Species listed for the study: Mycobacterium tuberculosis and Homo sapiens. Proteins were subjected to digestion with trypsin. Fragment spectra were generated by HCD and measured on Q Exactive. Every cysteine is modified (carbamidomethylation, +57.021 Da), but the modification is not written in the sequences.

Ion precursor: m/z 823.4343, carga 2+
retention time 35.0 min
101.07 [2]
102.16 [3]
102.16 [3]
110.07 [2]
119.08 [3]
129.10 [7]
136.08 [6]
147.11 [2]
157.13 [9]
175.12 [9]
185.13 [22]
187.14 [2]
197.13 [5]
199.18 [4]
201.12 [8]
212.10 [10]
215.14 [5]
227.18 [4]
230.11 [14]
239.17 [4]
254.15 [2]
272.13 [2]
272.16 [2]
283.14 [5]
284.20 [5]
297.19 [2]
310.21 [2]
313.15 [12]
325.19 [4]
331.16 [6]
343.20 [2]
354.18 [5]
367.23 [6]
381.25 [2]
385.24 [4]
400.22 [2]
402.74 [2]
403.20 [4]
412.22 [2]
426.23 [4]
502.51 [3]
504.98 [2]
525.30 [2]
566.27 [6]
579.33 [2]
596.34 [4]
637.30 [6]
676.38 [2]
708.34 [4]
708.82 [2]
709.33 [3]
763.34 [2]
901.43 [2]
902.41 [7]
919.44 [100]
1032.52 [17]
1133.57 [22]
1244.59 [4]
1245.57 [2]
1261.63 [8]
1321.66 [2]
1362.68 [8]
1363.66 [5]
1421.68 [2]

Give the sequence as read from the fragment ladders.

The neutral mass calculated from the precursor m/z 823.4343 and charge 2+ is 1644.854 Da.

Starting from water plus a proton (19.018), the y series reads from the C-terminus:
y1 175.12: +156.10 = R
y3 403.20: +228.08 = a gap that fits M + P, or N + N (order open)
y4 566.27: +163.07 = Y
y5 637.30: +71.03 = A
y6 708.34: +71.04 = A
y8 919.44: +211.10 = a gap that fits N + P (order open)
y9 1032.52: +113.08 = L/I
y10 1133.57: +101.05 = T
y11 1261.63: +128.06 = Q
y12 1362.68: +101.05 = T
Spacing between the final y ion and MH+: 283.18 = a gap, not read here

Take a proton (1.007) as the start and read the b series from the N-terminus:
b2 185.13: +184.12 = a gap that fits A + L/I (order open)
b3 284.20: +99.07 = V
b4 385.24: +101.04 = T

These steps get as far as (184.12 Da)VTQTL(211.10 Da)AAY(228.08 Da)R, leaving the gaps open. Each L may be isoleucine.

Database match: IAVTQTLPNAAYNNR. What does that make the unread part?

Gap 184.12 -> IA (184.121)
Gap 211.10 -> PN (211.096)
Gap 228.08 -> NN (228.086)
Its calculated mass is 1644.858 Da, and the precursor gives 1644.854.

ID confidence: 99%
Peak labels:
immonium Q 101.07
immonium Y 136.08
a2 157.13
y1 175.12
b2 185.13
TL-CO internal 187.14
TL-H2O internal 197.13
VT internal 201.12
PN internal 212.10
TL internal 215.14
TQ internal 230.11
AVT-H2O internal 254.15
y2-NH3 272.13
AVT internal 272.16
PNA internal 283.14
b3 284.20
TQT-H2O internal 313.15
LPN internal 325.19
TQT internal 331.16
QTL internal 343.20
PNAA internal 354.18
b4-H2O 367.23
b4 385.24
AVTQ internal 400.22
y3 403.20
TLPN internal 426.23
y4 566.27
b6-H2O 596.34
y5 637.30
y6 708.34
y8-NH3 902.41
y8 919.44
y9 1032.52
y10 1133.57
y11-NH3 1244.59
y11 1261.63
y12 1362.68